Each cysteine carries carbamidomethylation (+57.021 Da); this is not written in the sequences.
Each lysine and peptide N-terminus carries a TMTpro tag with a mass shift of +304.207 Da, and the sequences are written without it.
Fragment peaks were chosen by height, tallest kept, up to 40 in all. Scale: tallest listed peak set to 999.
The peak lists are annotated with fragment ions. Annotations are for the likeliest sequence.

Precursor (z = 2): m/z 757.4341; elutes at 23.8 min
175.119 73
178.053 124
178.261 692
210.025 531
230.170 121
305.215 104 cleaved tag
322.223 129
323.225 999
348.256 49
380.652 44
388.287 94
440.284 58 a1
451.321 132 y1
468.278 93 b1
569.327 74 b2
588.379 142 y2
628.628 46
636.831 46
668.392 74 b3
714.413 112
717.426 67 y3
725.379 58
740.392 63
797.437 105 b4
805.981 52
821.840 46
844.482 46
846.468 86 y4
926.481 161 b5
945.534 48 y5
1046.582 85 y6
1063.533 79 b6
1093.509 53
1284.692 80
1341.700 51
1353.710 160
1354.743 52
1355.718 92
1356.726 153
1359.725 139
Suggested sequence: YTVEEHK
Posterior probability: 0.99
Modified residues: only the fixed ones; Formula: C56[13C]14H110N12[15N]4O20; Theoretical neutral mass: 1512.8433 Da; Precursor mass error: +6.8 ppm; Cleavages seen: 6 of 6; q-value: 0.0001; Organism: Mus musculus

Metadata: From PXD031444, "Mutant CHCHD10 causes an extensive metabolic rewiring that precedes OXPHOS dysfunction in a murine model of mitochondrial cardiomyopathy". The material is from Mus musculus. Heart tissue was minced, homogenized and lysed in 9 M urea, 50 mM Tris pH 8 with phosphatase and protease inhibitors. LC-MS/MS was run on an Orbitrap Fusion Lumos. The sample: material: heart. Enzymatic digestion was performed using trypsin. Recorded with HCD fragmentation (instrument: Orbitrap Fusion Lumos).